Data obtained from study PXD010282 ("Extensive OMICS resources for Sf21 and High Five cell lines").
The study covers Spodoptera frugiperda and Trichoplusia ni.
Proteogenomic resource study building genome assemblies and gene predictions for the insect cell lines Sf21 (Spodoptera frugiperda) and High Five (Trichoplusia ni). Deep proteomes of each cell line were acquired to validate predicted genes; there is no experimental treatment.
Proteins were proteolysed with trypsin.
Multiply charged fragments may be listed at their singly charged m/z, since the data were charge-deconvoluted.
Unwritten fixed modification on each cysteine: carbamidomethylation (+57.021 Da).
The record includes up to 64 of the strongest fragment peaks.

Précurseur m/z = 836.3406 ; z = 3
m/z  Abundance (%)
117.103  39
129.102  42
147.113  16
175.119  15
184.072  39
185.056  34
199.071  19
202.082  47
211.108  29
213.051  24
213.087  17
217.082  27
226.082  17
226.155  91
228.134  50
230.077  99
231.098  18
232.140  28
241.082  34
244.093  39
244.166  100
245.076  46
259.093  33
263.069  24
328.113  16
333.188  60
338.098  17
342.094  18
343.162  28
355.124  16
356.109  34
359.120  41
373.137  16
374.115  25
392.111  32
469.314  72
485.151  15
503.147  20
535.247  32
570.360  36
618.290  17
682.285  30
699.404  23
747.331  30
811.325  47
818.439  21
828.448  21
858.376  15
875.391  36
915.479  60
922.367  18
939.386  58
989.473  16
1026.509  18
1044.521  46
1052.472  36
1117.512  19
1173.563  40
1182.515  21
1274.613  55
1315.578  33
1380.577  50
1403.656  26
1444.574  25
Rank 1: NDEEDEENEETEESEETPKPK (near certain, 99%)
Precursor mass error: +0.4 ppm; Cleavages seen: 13 of 20; Measured neutral mass: 2506.000 Da
Explained peaks: y1+ = 147.113; y2+ = 244.166; y4+ = 469.314; y5+ = 570.360; y6+ = 699.404; y7+ = 828.448; y8+ = 915.479; y9+ = 1044.521; y10+ = 1173.563; y11+ = 1274.613; y12+ = 1403.656; b2+ = 230.077; b3+ = 359.120; y1-H2O+ = 129.102; y2-H2O+ = 226.155; y9-H2O+ = 1026.509; b2-NH3+ = 213.051; b3-NH3+ = 342.094; a2+ = 202.082; internal EEN-H2O = 355.124; internal EEN = 373.137